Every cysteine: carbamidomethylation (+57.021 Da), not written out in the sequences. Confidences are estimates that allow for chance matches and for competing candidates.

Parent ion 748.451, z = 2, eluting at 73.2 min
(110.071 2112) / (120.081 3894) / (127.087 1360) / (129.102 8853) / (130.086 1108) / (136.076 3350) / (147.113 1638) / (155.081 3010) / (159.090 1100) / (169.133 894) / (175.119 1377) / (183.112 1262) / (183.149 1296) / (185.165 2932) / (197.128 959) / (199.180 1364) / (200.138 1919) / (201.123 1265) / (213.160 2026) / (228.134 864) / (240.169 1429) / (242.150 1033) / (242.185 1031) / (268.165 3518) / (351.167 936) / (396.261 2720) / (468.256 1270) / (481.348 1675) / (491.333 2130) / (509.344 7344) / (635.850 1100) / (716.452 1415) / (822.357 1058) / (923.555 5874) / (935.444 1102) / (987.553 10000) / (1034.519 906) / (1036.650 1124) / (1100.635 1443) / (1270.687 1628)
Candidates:
  GPIKIPIALLEM[Oxidation]GK (90%)
Modified residues: oxidation on M12
Molecular formula: C69H122N16O18S
Theoretical neutral mass: 1494.8844 Da
Matched intensity: 61%
Observed mass: 1494.887 Da
Assignments: a2 (127.087), y1-H2O (129.102), y1-NH3 (130.086), y1 (147.113), b2 (155.081), a3 (240.169), internal IK (242.185), b3 (268.165), y3 (351.167), b4 (396.261), a5 (481.348), b5-H2O (491.333), b5 (509.344), prec-CH4SO^2+ (716.452), y9-CH4SO (923.555), y9 (987.553), y10 (1100.635)

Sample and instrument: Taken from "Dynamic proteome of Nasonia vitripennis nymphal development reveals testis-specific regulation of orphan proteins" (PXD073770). The specimen is from Nasonia vitripennis. Protease used: trypsin. The mass spectrometer was Q Exactive HF.